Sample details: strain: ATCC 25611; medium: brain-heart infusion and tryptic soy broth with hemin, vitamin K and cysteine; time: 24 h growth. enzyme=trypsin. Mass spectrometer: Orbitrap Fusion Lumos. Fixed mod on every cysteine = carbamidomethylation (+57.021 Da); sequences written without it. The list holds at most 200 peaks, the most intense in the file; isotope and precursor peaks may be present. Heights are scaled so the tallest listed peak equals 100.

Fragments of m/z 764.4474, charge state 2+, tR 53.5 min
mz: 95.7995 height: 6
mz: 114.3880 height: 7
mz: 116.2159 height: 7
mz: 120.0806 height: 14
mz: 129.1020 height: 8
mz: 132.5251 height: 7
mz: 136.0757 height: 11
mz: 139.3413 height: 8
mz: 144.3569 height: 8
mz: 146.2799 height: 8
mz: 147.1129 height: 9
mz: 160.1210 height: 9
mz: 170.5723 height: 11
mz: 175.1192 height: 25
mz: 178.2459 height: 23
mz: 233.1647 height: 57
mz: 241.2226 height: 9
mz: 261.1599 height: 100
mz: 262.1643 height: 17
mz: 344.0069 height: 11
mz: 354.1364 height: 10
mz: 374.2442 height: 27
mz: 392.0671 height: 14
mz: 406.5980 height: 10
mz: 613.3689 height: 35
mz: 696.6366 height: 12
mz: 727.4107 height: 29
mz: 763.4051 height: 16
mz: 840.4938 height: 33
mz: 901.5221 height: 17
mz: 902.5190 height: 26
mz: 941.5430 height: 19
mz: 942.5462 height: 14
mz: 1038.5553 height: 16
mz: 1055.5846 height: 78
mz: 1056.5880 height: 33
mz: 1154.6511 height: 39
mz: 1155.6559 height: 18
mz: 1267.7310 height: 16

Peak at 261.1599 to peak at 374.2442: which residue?
They sit 113.0843 apart, and that matches leucine or isoleucine (L/I) (residue mass 113.0841).

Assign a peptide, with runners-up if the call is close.
* LFLVNTLNPLIDR [99%]

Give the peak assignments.
175.1192 (y1), 613.3689 (y5), 727.4107 (y6), 840.4938 (y7), 941.5430 (y8), 1055.5846 (y9), 1154.6511 (y10), 1267.7310 (y11), 261.1599 (b2), 374.2442 (b3), 1038.5553 (y9-17), 233.1647 (a2), 120.0806 (F immonium), 262.1643 (b2 13C), 942.5462 (y8 13C), 1056.5880 (y9 13C), 1155.6559 (y10 13C)

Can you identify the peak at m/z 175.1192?
Ion y1 is the peak at m/z 175.1192: the last residue (R), charge 1+.